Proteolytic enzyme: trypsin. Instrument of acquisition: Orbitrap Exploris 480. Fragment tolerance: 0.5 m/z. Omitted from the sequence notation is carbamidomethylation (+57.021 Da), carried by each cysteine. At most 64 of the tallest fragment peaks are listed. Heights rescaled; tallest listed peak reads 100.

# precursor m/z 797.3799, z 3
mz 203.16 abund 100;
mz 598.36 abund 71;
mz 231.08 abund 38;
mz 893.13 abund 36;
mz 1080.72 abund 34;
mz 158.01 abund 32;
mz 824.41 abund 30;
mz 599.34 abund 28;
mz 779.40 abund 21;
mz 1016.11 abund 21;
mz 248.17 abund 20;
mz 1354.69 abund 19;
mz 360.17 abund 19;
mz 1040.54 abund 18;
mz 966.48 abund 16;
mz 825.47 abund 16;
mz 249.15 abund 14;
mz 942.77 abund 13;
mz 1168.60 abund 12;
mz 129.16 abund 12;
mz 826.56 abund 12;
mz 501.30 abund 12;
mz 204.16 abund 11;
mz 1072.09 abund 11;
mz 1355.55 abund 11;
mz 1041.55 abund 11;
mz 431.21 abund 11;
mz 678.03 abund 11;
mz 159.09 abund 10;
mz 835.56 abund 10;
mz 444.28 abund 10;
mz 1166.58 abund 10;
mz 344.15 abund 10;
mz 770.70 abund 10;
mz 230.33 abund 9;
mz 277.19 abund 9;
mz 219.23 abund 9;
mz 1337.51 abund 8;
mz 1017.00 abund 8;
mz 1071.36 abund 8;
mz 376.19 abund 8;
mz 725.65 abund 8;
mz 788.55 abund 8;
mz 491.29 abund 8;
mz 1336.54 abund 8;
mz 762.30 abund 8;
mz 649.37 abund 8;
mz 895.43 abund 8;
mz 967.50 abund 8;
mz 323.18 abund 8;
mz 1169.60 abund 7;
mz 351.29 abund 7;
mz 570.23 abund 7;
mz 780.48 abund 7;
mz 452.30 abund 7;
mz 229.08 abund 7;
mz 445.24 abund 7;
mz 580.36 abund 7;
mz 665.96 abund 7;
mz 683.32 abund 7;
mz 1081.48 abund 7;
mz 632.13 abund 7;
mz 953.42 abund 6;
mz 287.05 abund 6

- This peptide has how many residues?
  Residue count: 21.

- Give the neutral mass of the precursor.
  The neutral mass is 2389.118 Da, from (m/z − 1.00728) × 3.

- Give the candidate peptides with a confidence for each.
  MVEFVDEWGEKSEPEPGPVTK - 0.99

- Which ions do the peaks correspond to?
  y1-H2O+ (129.16) | imm W (159.09) | a2+ (203.16) | b2+ (231.08) | y2+ (248.17) | b3+ (360.17) | y4+ (444.28) | y13+++ (452.30) | y5+ (501.30) | y6-H2O+ (580.36) | y6+ (598.36) | y6+ iso1 (599.34) | y12++ (649.37) | y13++ (678.03) | y14++ (770.70) | y8+ (824.41) | y8+ iso1 (825.47) | y15++ (835.56) | y16++ (893.13) | y17++ (942.77) | y9+ (953.42) | y18++ (1016.11) | y10+ (1040.54) | y10+ iso1 (1041.55) | y19++ (1080.72) | y11+ (1168.60) | y11+ iso1 (1169.60) | y13+ (1354.69) | y13+ iso1 (1355.55)

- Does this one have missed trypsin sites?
  missed=1; after K11.

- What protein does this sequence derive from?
  Plastid lipid-associated protein/fibrillin conserved domain-containing protein (LOC101266439, A0A3Q7HRQ8), residues 69 to 89.

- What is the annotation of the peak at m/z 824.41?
  Assignment for m/z 824.41: y8+, i.e. the last 8 residues (PEPGPVTK), charge 1+.

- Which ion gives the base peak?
  The m/z 203.16 peak is a2+, meaning the first 2 residues (MV), charge 1+, minus CO.